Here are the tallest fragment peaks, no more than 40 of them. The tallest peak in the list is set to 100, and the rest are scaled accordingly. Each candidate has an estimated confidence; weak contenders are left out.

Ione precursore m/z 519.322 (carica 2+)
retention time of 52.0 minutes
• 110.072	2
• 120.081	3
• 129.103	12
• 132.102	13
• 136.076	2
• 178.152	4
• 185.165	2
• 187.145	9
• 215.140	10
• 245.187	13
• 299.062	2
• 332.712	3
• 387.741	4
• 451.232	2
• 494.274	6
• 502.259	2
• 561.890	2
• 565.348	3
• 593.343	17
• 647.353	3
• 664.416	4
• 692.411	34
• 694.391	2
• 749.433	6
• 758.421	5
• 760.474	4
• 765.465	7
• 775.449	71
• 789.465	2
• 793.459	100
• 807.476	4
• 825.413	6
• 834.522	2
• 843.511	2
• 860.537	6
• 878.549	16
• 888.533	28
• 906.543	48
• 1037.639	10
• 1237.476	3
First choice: KLDHVVTII (60%) / TLQHIVTLL (20%) / KHLDVVTLL (15%)
More than one peptide fits the precursor and some of the fragments.
Neutral mass: 1036.629 Da
Annotated peaks under the best match: 110.07 [immonium H] | 132.10 [y1+] | 187.15 [TI-CO internal] | 215.14 [TI internal] | 245.19 [y2+] | 451.23 [DHVV internal] | 494.27 [b4+] | 565.35 [a5+] | 593.34 [b5+] | 664.42 [a6+] | 692.41 [b6+] | 765.47 [a7+] | 775.45 [b7-H2O+] | 793.46 [b7+] | 878.55 [a8+] | 888.53 [b8-H2O+] | 906.54 [b8+] | 1037.64 [prec+]

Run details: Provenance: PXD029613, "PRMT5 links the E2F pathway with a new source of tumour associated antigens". Source species: Homo sapiens. Digestion protocol: none (no protease). The mass spectrometer was Orbitrap Fusion Lumos.